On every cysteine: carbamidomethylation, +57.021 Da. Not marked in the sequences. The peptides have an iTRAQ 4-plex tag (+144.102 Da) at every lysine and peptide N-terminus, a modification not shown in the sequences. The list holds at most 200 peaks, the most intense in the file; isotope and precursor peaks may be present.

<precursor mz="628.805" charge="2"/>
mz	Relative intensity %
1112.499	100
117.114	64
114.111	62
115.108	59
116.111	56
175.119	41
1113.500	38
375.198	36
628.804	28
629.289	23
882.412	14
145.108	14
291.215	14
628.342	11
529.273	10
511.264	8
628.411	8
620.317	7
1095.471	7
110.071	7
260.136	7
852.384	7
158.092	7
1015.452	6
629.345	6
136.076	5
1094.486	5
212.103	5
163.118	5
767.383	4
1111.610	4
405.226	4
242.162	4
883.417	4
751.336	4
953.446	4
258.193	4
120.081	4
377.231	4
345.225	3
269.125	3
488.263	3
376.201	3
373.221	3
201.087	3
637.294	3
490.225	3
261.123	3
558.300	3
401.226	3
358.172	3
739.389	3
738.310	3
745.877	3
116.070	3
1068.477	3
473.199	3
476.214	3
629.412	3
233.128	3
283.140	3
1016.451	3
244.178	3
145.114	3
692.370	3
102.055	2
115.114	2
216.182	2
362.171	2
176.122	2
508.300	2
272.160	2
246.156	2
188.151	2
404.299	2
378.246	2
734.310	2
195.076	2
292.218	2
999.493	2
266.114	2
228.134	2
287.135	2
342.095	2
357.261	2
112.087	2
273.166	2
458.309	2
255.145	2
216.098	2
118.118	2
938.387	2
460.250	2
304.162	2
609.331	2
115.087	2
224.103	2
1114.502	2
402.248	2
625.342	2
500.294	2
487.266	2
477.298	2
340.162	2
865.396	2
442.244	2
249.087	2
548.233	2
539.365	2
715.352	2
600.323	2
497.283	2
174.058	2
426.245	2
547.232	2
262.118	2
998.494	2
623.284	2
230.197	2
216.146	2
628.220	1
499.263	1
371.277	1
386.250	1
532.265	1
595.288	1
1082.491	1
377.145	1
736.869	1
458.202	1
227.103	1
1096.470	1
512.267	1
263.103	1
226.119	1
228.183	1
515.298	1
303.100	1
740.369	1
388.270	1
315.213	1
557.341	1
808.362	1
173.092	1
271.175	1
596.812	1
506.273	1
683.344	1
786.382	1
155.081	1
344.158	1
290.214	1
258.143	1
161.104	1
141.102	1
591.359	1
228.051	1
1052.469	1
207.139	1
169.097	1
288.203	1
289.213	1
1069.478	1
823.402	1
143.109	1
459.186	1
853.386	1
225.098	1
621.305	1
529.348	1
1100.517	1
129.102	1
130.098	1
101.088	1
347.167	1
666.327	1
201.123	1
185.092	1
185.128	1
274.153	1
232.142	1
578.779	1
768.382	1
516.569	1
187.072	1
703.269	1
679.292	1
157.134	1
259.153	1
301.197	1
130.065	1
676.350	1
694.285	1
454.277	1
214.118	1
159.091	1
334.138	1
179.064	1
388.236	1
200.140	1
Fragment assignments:
mz,ion
102.06,imm. E
112.09,imm. R-NH3
114.11,reporter
115.11,reporter
115.11,reporter
116.11,reporter
117.11,reporter
118.12,reporter M+1
120.08,imm. F
136.08,imm. Y
145.11,cleaved tag
158.09,y1-NH3
175.12,y1
176.12,y1 M+1
242.16,b1
287.14,y2-NH3
304.16,y2
334.14,int(FDA)
358.17,y3-NH3
375.20,y3
376.20,y3 M+1
377.15,int(NFD)
377.23,a2
405.23,b2
473.20,y4-NH3
488.26,b3-H2O
490.23,y4
506.27,b3
620.32,b4
628.80,parent(2+)
637.29,y5
734.31,y6-NH3
739.39,a5
751.34,y6
767.38,b5
768.38,b5 M+1
852.38,y7
853.39,y7 M+1
882.41,b6
883.42,b6 M+1
953.45,b7
1015.45,y8
1016.45,y8 M+1
1082.49,b8
Top candidate: PYTNFDAER
Confidence in the match: 99%
Mods: only the fixed ones | Formula: C53[13C]3H81N14[15N]O18 | Calculated mass: 1255.5955 Da | Explained intensity: 50% | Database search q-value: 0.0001 | Protein: Annexin A2 (Anxa2, P07356) | Residues: 29-37 | Stretches of unproven order: none

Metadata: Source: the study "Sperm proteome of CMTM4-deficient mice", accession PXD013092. Sample from Mus musculus. Conditions of this sample: material: sperm; itraq mix: Cmtm4 knockout and wild type. The peptides result from digestion with trypsin. Measurements were performed with Q Exactive as the instrument.